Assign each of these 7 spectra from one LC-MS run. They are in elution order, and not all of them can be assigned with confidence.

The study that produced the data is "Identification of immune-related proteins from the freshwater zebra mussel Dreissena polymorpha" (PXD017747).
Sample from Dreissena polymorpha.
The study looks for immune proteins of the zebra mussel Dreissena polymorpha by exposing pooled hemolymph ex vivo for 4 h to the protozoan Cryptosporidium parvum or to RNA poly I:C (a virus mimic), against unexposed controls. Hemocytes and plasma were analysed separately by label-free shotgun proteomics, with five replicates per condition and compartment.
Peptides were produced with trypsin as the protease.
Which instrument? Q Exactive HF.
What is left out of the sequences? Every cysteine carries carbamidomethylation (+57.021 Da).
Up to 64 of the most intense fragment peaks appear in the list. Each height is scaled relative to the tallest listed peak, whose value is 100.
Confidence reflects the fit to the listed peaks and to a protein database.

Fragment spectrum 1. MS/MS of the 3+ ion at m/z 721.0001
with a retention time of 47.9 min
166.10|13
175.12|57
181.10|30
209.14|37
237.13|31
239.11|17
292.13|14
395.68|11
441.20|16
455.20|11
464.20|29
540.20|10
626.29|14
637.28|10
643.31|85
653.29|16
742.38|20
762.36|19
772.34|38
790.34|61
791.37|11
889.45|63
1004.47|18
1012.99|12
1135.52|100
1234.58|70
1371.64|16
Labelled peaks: nothing assigned
Assignment: unknown
Neutral mass: 2159.978 Da

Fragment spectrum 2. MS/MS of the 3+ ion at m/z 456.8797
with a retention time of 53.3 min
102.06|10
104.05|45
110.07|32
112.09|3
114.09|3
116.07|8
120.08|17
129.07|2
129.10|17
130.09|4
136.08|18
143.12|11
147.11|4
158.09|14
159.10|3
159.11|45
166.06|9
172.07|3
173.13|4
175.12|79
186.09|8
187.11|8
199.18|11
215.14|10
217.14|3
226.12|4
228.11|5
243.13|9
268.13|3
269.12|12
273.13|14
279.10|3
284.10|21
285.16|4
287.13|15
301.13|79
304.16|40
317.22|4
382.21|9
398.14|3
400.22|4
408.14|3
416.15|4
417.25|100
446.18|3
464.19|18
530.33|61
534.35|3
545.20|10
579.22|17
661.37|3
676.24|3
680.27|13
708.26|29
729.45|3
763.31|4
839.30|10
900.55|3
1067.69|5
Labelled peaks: nothing assigned
Assignment: unassigned
Neutral mass: 1367.617 Da

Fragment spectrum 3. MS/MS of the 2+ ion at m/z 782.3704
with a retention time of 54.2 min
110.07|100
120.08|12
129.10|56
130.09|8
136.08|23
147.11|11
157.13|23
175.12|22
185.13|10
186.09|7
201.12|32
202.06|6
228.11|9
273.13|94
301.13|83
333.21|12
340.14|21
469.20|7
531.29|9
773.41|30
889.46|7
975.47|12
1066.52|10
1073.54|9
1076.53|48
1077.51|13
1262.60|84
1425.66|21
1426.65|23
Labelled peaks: nothing assigned
Assignment: no peptide assigned
Neutral mass: 1562.726 Da

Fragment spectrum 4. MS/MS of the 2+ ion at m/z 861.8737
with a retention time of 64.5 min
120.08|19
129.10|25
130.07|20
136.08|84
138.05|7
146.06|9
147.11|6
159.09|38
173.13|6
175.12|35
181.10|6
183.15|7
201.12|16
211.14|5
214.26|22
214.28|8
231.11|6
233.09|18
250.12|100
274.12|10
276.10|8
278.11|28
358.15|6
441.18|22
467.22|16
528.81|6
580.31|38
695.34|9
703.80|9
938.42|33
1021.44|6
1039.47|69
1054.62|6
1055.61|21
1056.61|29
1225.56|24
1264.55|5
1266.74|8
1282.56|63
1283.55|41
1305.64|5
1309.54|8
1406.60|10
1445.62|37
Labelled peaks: nothing assigned
Assignment: unknown
Neutral mass: 1721.733 Da

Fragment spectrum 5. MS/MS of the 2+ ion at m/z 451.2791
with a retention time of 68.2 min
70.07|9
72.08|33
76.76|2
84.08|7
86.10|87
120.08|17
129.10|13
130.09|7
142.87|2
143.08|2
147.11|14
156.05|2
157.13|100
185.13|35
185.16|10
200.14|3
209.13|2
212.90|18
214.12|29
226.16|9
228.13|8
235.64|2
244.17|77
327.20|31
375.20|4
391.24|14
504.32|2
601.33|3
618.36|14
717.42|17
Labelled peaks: nothing assigned
Assignment: none found
Neutral mass: 900.544 Da

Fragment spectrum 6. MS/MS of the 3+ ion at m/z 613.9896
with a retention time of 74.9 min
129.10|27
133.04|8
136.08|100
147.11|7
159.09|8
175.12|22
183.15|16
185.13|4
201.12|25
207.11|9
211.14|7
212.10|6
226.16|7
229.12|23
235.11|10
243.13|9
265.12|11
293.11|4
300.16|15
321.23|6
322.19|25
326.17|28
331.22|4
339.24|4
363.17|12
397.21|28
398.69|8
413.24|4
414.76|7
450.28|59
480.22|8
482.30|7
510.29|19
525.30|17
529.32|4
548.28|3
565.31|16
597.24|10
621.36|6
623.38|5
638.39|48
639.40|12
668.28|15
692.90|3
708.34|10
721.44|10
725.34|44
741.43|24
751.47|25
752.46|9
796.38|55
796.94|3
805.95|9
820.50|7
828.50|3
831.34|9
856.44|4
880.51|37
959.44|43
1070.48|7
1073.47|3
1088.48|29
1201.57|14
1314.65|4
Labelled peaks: y1 +R = 175.12, y6 = 796.38, y6^2 = 398.69, y7 +Y = 959.44, y7^2 = 480.22, y8 +E = 1088.48, b3 +KLP = 339.24, b7 = 752.46, y8-H2O = 1070.48, b3-H2O = 321.23, b4-NH3^2 = 211.14, imm Y = 136.08
Assignment: KLPVSVQEYNTM[+15.9949]MKR
Probability: 40%
Could also be: KLPVSVQEYNTMM[+15.9949]KR [30%]
Too few site-determining ions to place the modification firmly.
Neutral mass: 1838.947 Da

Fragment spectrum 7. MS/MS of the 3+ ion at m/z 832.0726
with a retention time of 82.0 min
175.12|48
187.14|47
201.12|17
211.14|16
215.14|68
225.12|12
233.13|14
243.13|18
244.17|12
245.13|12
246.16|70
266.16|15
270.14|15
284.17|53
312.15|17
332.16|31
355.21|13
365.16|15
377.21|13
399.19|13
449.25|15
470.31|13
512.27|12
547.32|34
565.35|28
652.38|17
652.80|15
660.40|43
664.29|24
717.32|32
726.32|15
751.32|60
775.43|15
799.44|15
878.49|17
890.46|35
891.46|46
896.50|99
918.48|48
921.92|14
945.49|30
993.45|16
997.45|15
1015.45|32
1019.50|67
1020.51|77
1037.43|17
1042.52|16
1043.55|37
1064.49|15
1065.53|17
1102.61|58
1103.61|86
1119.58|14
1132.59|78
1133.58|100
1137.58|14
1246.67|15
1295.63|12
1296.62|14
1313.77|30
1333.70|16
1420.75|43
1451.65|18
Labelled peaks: nothing assigned
Assignment: no confident match
Neutral mass: 2493.196 Da